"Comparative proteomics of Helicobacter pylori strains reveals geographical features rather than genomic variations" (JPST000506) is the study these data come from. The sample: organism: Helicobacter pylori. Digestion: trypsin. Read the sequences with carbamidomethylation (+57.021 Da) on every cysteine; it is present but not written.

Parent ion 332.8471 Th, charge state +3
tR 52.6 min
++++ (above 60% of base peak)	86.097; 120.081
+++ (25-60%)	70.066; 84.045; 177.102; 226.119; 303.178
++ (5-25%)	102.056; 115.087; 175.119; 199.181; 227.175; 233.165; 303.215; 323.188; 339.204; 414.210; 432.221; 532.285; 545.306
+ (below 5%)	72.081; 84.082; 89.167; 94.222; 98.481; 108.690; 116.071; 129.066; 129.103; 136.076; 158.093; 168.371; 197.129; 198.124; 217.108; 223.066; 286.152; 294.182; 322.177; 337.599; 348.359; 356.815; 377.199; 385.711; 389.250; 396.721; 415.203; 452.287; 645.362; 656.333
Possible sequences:
1. GFFINDKR, almost certain
Mods: none
Chemical formula: C46H69N13O12
Monoisotopic mass: 995.5189 Da
Precursor mass error: +0.6 ppm
Share of listed intensity explained: 49%
Cleavages seen: 5 of 7
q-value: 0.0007
Measured neutral mass: 995.519 Da
Fragment ions:
- immonium L/I, 86.097
- immonium F, 120.081
- a2, 177.102
- y2, 303.215
- y4, 532.285
- y1, 175.119
- y5(2+), 323.188
- immonium K-17, 84.082
- y6(2+), 396.721
- y5, 645.362
- y1-17, 158.093